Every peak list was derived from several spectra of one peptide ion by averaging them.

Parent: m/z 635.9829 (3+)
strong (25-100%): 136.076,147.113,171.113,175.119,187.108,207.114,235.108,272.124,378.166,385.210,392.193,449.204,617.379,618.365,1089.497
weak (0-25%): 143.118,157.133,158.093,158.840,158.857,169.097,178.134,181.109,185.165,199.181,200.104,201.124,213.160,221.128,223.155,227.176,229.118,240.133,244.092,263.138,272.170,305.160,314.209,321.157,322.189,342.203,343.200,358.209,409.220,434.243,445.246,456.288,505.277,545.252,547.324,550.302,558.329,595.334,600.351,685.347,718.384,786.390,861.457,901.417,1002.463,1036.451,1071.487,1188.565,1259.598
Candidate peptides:
1. LGVDVYAVSTDTHF(+15.99)THK | 99%
Modified residues: oxidation on F14; Bonds covered: 10 of 16; Protein's organism: Escherichia coli
Interpreted peaks:
147.113,y1
685.347,y5
786.390,y6
901.417,y7
1002.463,y8
1089.497,y9
545.252,y9^2
1188.565,y10
1259.598,y11
171.113,b2
385.210,b4
718.384,b7
1071.487,y9-H2O
143.118,a2
272.124,GVD internal
378.166,DVY internal
449.204,DVYA internal
136.076,imm Y

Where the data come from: Organism(s): Escherichia coli. Fragmentation was done with HCD.